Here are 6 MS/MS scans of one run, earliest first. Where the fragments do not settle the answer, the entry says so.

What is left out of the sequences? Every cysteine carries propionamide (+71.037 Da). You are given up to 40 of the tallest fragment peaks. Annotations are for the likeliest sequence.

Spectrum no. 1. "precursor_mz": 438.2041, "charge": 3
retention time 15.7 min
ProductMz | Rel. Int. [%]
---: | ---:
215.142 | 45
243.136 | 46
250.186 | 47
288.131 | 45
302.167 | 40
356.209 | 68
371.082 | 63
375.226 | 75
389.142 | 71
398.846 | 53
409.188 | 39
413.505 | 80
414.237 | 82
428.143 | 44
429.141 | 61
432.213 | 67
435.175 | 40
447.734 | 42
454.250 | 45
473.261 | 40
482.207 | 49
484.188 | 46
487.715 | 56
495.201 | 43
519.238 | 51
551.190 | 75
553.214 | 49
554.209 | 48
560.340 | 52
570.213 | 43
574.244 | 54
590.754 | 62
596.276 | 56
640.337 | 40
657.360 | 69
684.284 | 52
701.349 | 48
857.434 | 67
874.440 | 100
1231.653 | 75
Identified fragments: no assignments
Sequences that fit: no reliable match

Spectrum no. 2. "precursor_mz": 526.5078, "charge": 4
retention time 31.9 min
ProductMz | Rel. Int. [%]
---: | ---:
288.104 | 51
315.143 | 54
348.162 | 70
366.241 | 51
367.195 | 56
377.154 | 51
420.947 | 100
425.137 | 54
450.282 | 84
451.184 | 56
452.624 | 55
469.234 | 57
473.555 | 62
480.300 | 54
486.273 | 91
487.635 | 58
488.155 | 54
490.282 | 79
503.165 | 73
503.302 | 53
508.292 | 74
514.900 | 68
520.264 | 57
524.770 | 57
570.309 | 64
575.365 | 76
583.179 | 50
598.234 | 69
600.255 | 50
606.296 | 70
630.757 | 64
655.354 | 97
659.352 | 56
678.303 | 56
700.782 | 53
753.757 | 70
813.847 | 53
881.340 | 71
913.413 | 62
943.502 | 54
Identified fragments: y8+ at 913.413, y11++ +GDN at 600.255, b4+ at 508.292, y6-NH3++ at 348.162, b4-H2O+ at 490.282, b8-H2O+ at 943.502
Sequences that fit:
1. EKLHIPWGDNSNQQHGDK [possible]

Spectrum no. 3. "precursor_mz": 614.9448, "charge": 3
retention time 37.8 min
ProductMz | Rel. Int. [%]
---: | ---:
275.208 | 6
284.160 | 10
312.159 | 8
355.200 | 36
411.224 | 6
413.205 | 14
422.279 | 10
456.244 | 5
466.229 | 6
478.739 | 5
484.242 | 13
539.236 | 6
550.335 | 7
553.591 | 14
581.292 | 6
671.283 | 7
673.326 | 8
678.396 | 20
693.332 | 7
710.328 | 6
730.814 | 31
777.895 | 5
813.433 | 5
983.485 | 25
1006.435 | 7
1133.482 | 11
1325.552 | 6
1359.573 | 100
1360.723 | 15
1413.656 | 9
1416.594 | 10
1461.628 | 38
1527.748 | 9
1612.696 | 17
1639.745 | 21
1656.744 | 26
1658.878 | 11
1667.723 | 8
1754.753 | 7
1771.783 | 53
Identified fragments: no assignments
Sequences that fit: not identified

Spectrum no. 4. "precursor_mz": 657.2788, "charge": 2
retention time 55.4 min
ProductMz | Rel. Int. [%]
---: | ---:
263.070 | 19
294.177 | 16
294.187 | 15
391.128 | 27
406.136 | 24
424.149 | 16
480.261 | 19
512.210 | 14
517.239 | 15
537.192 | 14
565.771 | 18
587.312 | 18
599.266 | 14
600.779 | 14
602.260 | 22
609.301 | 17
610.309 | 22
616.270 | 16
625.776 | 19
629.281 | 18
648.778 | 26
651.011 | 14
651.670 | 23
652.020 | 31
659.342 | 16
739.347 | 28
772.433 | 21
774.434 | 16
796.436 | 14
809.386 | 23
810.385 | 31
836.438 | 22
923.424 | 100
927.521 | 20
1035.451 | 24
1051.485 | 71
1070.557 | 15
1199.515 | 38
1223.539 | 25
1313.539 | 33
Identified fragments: no assignments
Sequences that fit: not identified

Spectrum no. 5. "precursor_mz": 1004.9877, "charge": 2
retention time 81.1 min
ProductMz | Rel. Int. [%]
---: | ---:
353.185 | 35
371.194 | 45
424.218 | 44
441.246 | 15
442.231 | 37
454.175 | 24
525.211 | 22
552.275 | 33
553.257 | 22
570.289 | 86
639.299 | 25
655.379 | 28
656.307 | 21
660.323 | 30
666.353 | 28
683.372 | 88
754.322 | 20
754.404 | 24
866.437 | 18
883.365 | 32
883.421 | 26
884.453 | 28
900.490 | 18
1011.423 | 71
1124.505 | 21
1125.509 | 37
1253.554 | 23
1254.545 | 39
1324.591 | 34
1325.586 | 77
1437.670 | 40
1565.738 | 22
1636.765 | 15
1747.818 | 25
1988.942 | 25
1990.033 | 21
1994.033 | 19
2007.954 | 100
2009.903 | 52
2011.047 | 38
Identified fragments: no assignments
Sequences that fit: not identified

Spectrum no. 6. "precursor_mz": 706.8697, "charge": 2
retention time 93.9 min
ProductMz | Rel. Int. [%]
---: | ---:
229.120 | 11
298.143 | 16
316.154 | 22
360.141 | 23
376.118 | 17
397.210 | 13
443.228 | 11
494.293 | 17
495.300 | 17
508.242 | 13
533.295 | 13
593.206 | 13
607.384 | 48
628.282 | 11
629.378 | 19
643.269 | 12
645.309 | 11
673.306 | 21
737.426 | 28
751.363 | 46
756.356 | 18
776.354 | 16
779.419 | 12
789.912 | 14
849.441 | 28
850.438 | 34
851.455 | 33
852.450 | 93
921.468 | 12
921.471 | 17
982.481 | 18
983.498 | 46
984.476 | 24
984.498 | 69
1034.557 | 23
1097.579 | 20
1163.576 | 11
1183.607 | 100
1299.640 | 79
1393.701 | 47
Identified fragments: no assignments
Sequences that fit: no reliable match

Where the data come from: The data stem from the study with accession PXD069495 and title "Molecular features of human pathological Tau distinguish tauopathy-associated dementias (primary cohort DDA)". Taxon: Homo sapiens. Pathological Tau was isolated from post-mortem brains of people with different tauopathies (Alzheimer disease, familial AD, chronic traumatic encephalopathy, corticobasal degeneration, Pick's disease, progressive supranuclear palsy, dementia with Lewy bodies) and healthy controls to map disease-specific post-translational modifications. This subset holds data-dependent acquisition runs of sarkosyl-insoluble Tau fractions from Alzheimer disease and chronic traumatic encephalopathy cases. Sample conditions: material: cerebral cortex; clinical group: Alzheimer disease; extract: sarkosyl-insoluble fraction. The digest was prepared with trypsin. Source instrument: timsTOF Pro.